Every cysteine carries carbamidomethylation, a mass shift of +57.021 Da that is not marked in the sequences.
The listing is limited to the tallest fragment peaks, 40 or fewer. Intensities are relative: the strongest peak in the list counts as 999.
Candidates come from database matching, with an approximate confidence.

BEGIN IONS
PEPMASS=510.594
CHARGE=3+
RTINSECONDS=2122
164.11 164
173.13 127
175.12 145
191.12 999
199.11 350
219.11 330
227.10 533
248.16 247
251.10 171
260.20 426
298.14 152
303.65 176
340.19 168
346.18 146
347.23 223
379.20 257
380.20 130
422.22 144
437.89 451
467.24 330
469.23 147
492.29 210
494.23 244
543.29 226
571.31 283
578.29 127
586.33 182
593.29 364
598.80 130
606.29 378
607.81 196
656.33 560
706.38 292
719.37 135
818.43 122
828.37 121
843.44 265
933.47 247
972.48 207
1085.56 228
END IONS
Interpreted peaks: 248.16 is y2+ | 379.20 is y3+ | 494.23 is y4+ | 593.29 is y5+ | 706.38 is y6+ | 843.44 is y7+ | 422.22 is y7++ | 972.48 is y8+ | 1085.56 is y9+ | 543.29 is y9++ | 607.81 is y10++ | 656.33 is y11++ | 437.89 is y11+++ | 219.11 is b2+ | 598.80 is y10-H2O++ | 191.12 is a2+ | 199.11 is int. PE-CO | 227.10 is int. PE | 298.14 is int. APE | 340.19 is int. PEL | 469.23 is int. PELE | 606.29 is int. PELEH | 719.37 is int. PELEHL
Best candidate: FAPELEHLVDMTK, probability 0.99
Mods: none; Bonds covered: 10 of 12; Order not fixed by the main ion series: F1-A2, T12-K13

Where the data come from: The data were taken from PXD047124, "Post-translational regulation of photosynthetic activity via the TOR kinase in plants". This one is from Nicotiana benthamiana. Sample conditions: material: leaf; treatment: AZD-8055 (TOR inhibitor); dose: 10 µM. The enzyme used for digestion was trypsin. The spectra come from Q Exactive, and fragmentation was by HCD.